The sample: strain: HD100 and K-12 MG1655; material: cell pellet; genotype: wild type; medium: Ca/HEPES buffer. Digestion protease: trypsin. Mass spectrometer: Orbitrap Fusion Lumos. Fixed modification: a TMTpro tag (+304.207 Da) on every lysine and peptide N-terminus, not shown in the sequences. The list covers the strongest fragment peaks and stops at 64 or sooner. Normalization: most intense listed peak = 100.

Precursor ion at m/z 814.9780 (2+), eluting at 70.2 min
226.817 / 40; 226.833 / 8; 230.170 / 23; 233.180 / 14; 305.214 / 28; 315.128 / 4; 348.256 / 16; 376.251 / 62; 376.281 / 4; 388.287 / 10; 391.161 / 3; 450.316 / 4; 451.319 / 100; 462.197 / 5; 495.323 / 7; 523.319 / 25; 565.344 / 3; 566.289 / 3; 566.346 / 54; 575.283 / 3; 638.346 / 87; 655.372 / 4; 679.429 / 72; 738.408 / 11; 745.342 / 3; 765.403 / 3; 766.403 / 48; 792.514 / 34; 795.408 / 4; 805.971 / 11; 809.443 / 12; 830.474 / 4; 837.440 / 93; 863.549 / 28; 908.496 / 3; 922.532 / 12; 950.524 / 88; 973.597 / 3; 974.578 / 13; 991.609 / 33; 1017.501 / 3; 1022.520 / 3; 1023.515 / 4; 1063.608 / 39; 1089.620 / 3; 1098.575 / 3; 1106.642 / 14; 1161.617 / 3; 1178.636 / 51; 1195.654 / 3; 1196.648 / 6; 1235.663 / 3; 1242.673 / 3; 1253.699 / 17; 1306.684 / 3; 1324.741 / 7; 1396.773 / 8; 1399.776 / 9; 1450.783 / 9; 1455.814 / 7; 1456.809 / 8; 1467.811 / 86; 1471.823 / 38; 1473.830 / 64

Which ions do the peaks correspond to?
y1 = 451.319, y2 = 566.346, y3 = 679.429, y4 = 792.514, y5 = 863.549, y6 = 991.609, y7 = 1106.642, y8 = 1253.699, b1 = 376.251, b2 = 523.319, b3 = 638.346, b4 = 766.403, b5 = 837.440, b6 = 950.524, b7 = 1063.608, b8 = 1178.636, y6-H2O = 973.597, y6-NH3 = 974.578, b8-NH3 = 1161.617, a1 = 348.256, a2 = 495.323, a4 = 738.408, a5 = 809.443, a6 = 922.532, parent-H2O(2+) = 805.971, int DQA = 315.128, int FDQ = 391.161, int FDQA = 462.197, intact tag = 305.214

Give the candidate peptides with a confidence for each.
AFDQAIIDK (99%)

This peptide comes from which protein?
N-acetyltransferase domain-containing protein (Bd2465, Q6MKD4), residues 88 to 96.

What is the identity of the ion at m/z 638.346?
The m/z 638.346 peak is b3, meaning the first 3 residues (AFD), charge 1+.

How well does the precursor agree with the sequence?
The mass error is -1.0 ppm, as the calculated m/z is 814.9788.